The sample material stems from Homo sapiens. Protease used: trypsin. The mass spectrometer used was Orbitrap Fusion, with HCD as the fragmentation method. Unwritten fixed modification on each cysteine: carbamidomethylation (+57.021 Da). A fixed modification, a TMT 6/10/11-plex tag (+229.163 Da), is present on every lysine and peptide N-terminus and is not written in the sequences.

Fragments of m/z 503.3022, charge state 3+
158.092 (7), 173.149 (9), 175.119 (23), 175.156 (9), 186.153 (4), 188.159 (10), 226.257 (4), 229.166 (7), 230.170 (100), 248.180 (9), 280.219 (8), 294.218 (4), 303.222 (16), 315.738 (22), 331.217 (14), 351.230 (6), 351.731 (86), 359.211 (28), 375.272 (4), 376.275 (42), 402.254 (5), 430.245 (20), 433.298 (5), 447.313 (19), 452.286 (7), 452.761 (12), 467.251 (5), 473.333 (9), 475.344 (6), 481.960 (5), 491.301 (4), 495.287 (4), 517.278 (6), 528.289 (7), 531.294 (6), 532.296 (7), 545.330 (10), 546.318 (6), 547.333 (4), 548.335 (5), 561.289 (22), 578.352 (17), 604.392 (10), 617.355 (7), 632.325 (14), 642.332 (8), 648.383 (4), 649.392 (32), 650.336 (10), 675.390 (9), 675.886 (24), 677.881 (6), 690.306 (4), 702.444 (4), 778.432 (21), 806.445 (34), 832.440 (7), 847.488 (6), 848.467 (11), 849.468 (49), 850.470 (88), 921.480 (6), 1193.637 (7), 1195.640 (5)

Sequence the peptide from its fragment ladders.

At charge 3+, a precursor m/z of 503.3022 gives a neutral mass of 1506.885 Da.

We read the y series from the C-terminus, starting from water plus a proton (19.018):
y1 376.275: +357.257 = K(+229.16)
y2 475.344: +99.069 = V
y3 604.392: +129.048 = E
y5 806.445: +202.053 = perhaps D + S (order unknown)
y6 921.480: +115.035 = maybe D
What is left from the last y ion to MH+: 586.41 = K(+229.16) with the terminal +229.16

Result: K[115.035][202.053]EVK, incomplete where a mass is shown.

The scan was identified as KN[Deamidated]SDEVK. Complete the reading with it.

N[Deamidated] weighs 115.027, for the gap of 115.035.
SD weighs 202.059, for the gap of 202.053.
Peptide mass: 1506.886 Da (calculated).

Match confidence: confident
Fragment annotation:
376.275,y(1)
475.344,y(2)
604.392,y(3)
806.445,y(5)
921.480,y(6)
294.218,b(1)^2
351.731,b(2)^2
452.761,b(4)^2
517.278,b(5)^2
230.170,whole tag